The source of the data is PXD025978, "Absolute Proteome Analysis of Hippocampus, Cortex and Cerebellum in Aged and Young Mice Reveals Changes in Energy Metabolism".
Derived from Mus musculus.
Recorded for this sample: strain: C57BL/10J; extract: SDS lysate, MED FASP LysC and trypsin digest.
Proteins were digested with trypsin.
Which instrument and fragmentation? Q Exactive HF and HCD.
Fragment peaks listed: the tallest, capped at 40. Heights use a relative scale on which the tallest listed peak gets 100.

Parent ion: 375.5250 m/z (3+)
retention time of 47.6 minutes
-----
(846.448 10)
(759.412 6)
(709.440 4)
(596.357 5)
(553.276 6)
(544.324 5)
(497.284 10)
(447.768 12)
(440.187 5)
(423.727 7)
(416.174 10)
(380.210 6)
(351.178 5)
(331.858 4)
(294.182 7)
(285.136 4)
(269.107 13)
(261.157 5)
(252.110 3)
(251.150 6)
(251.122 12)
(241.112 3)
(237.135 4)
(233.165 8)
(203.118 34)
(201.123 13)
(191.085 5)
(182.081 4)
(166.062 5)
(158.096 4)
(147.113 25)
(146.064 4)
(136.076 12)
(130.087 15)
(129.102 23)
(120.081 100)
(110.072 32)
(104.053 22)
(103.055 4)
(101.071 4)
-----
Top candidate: FMSSQHLFK
Probability correct: 99%
Also possible: none
Molecular formula: C52H77N13O13S | Calculated mass: 1123.5485 Da | Mass error: +4.2 ppm | Bonds covered: 5 of 8 | Protein: Brefeldin A-inhibited guanine nucleotide-exchange protein 2 (Arfgef2, A2A5R2)
Matched peaks: y1 = 147.113 | y2 = 294.182 | y4 = 544.324 | y6 = 759.412 | y6²⁺ = 380.210 | y7 = 846.448 | y7²⁺ = 423.727 | y1-H2O = 129.102 | y1-NH3 = 130.087 | a2 = 251.122 | HL internal = 251.150 | SSQH internal = 440.187 | immonium Q = 101.071 | immonium M = 104.053 | immonium H = 110.072 | immonium F = 120.081